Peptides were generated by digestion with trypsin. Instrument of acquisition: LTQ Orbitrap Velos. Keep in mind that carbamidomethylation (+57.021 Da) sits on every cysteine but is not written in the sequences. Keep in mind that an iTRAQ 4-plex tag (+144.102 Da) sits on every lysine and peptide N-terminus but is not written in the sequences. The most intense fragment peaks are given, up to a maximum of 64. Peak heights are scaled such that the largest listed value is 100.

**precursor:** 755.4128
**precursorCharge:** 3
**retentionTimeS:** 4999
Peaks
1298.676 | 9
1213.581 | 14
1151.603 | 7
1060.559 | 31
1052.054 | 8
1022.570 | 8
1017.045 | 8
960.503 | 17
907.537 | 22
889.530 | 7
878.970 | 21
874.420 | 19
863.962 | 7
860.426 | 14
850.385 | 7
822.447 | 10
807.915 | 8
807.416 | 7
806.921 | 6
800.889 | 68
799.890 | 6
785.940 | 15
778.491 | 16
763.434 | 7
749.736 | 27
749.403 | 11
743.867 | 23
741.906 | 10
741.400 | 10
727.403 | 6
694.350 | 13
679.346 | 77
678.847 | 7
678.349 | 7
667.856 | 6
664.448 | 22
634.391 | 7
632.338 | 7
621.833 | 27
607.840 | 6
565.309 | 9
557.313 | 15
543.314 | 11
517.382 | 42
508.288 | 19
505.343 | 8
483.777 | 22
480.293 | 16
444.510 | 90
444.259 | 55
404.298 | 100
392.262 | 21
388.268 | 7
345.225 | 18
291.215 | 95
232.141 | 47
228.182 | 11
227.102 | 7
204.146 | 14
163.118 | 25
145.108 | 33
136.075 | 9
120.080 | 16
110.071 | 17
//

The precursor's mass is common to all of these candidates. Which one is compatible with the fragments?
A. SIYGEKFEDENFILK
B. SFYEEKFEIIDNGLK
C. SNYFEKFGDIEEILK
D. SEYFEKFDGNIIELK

Answer: A
Count the b and y ions that match: 25 for A, 4 for B, 6 for C and 4 for D.

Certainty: 0.99
Fragment ions:
291.215,y1 +K
404.298,y2 +L
517.382,y3 +I
664.448,y4 +F
778.491,y5 +N
907.537,y6 +E
1022.570,y7 +D
1151.603,y8 +E
1298.676,y9 +F
785.940,y10(2+) +K
878.970,y12(2+) +GE
960.503,y13(2+) +Y
1017.045,y14(2+) +I
232.141,b1 +S
345.225,b2 +I
508.288,b3 +Y
565.309,b4 +G
694.350,b5 +E
483.777,b6(2+) +K
557.313,b7(2+) +F
621.833,b8(2+) +E
679.346,b9(2+) +D
743.867,b10(2+) +E
800.889,b11(2+) +N
874.420,b12(2+) +F
889.530,y6-H2O
204.146,a1
480.293,a3
749.403,precursor-H2O(3+)
749.736,precursor-NH3(3+)
120.080,immonium F
136.075,immonium Y
145.108,intact tag